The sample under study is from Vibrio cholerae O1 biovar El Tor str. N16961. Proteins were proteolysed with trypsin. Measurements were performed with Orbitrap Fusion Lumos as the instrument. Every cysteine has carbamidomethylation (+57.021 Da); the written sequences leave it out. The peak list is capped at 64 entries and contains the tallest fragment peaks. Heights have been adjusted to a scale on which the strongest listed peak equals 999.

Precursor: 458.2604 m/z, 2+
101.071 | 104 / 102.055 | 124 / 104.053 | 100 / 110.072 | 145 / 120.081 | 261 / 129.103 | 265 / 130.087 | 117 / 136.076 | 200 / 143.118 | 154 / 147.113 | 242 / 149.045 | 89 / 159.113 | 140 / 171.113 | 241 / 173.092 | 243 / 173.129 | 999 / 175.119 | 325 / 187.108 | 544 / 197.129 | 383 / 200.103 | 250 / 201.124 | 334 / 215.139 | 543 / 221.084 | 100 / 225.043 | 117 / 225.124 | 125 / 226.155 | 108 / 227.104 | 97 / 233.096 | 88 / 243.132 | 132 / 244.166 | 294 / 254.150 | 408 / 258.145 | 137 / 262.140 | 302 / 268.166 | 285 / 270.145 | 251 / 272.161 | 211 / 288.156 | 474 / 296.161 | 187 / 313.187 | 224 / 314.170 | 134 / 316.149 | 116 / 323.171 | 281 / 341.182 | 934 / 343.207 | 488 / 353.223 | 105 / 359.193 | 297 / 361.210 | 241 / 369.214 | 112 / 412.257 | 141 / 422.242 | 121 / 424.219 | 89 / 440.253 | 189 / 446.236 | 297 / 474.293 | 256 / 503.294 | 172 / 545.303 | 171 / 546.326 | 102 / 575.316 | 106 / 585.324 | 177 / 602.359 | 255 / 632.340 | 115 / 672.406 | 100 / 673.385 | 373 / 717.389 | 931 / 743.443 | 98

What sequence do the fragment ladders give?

Precursor m/z 458.2604, charge 2+, neutral mass 914.506 Da.

y series | from C-terminus | start H2O + H+ (19.018):
y1 147.113: +128.095 = K
y2 262.140: +115.027 = D
y3 361.210: +99.070 = V
y4 474.293: +113.083 = L/I
y5 602.359: +128.066 = Q
y6 673.385: +71.026 = A
Gap from the last y ion to MH+: 242.13 = a mass that would fit E + L/I, or K + N

b series, reading in from the N-terminus, initial value a proton (1.007):
b2 243.132: +242.125 = a mass that would fit E + L/I, or K + N
b3 314.170: +71.038 = A

Reading, N- to C-terminus: {242.125}AQLVDK (unresolved stretches are given as masses). Read L as L or I.

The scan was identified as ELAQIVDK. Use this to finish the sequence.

The gap of 242.125 is EL, calculated 242.127.
Peptide mass: 914.507 Da (calculated).

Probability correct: 95%
Assignments: 101.071: Imm-Q, 102.055: a1, 129.103: y1-H2O, 130.087: y1-NH3, 147.113: y1, 215.139: a2, 225.124: b2-H2O, 243.132: b2, 262.140: y2, 296.161: b3-H2O, 313.187: internal-LAQ, 314.170: b3, 361.210: y3, 412.257: internal-AQIV, 424.219: b4-H2O, 474.293: y4, 585.324: y5-NH3, 602.359: y5, 673.385: y6